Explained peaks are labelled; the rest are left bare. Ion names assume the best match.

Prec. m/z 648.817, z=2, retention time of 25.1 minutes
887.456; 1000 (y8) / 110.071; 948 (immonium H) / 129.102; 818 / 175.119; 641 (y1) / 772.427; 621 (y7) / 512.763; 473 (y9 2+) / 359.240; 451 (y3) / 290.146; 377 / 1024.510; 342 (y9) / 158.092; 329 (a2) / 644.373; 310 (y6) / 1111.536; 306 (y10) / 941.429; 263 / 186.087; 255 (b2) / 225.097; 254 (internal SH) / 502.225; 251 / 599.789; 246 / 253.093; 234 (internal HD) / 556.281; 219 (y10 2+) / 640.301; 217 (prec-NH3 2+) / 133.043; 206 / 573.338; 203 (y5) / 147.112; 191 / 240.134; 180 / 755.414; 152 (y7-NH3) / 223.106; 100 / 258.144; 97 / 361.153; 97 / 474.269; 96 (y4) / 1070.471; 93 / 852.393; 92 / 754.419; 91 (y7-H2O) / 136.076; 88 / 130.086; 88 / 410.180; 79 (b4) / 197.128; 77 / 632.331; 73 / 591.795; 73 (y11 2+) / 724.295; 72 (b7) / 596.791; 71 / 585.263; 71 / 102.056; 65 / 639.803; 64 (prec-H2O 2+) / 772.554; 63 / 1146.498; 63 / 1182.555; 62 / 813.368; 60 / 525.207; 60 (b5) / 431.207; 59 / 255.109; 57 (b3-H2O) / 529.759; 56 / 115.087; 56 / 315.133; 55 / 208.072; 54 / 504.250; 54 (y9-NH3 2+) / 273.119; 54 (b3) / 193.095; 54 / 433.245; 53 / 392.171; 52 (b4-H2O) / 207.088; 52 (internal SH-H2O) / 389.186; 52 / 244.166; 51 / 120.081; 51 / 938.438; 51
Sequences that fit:
#1 NASHDQAVDAIR | 0.99
PTMs: none | Cleavages seen: 10 of 11 | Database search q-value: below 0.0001 | Organism: Mytilus edulis | Precursor neutral mass: 1295.619 Da

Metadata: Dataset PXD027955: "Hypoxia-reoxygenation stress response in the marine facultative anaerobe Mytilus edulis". Source organism: Mytilus edulis. The sample: material: digestive gland mitochondria; extract: phosphoprotein enrichment; treatment: hypoxia-reoxygenation (10 min anoxia, 15 min reoxygenation). Digested with trypsin. These spectra were measured on Q Exactive.